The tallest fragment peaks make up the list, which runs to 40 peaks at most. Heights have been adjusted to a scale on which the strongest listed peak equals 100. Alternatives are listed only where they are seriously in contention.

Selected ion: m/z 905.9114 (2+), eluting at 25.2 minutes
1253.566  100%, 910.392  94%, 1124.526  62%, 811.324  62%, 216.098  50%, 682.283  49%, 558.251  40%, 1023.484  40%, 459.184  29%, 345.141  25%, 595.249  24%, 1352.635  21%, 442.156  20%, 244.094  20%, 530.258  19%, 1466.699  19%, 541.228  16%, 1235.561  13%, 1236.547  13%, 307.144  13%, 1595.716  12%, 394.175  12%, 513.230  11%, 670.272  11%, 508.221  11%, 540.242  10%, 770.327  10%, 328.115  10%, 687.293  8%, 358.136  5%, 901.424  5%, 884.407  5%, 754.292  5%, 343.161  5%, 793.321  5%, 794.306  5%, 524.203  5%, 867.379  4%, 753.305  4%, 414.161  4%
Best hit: TNENVETIVESSNSC(cam)K (almost certain)
Mods: carbamidomethylation on C15; Molecular formula: C71H119N21O32S; Calculated mass: 1809.8051 Da; Mass error: +1.8 ppm; Intensity explained: 93%; Backbone bonds with an ion: 13 of 15; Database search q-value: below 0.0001; Neutral mass: 1809.808 Da; Residues whose order the peaks leave open: T1-N2, C15-K16
Fragment annotation: y11 (1253.566); y8 (910.392); y10 (1124.526); y7 (811.324); b2 (216.098); y6 (682.283); b5 (558.251); y9 (1023.484); b4 (459.184); b3 (345.141); y5 (595.249); y12 (1352.635); b4-17 (442.156); int. NE (244.094); a5 (530.258); b5-17 (541.228); y11-18 (1235.561); y11-17 (1236.547); y2 (307.144); y14 (1595.716); y3 (394.175); b6-17 (670.272); y4 (508.221); b5-18 (540.242); b7-18 (770.327); b3-17 (328.115); b6 (687.293); int. NEN (358.136); b8 (901.424); b8-17 (884.407); int. ENV (343.161); y7-18 (793.321)

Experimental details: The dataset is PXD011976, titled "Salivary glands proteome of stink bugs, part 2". The sample originates from Nezara viridula. Sample conditions: material: salivary glands; sex and stage: mature female; extract: soluble protein extract, trypsin digest. The peptides result from digestion with trypsin. Instrument: Q Exactive Plus.